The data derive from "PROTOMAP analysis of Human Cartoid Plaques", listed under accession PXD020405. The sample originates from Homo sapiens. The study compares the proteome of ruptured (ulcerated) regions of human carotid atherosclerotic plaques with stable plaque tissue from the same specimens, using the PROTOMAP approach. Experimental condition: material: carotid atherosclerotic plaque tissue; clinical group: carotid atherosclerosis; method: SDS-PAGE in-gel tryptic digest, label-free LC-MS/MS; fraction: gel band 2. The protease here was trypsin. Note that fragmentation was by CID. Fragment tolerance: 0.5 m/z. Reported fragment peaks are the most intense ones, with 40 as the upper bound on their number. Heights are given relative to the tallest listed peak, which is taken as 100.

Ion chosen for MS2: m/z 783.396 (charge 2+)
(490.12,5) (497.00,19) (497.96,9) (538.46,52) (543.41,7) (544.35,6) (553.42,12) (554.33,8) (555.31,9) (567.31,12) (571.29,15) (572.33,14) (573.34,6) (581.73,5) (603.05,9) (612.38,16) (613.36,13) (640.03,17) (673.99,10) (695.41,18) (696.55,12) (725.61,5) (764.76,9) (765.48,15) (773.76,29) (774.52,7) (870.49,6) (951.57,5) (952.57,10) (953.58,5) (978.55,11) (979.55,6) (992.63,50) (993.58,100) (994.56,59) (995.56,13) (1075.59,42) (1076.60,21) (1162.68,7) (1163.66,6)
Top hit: QC[Carbamidomethyl]LGLLSRFGGSDR 0.90
Theoretical neutral mass: 1564.7780 Da; Matched intensity: 29%; Bonds covered: 2 of 13; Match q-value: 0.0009; Taxon: Homo sapiens; Neutral mass: 1564.777 Da; Order not fixed by the main ion series: Q1-L5, L6-F9, G10-R14
Ions assigned:
538.46,b9^2
555.31,b5-17
994.56,y9
995.56,y9 isotope
1075.59,b9
1076.60,b9 isotope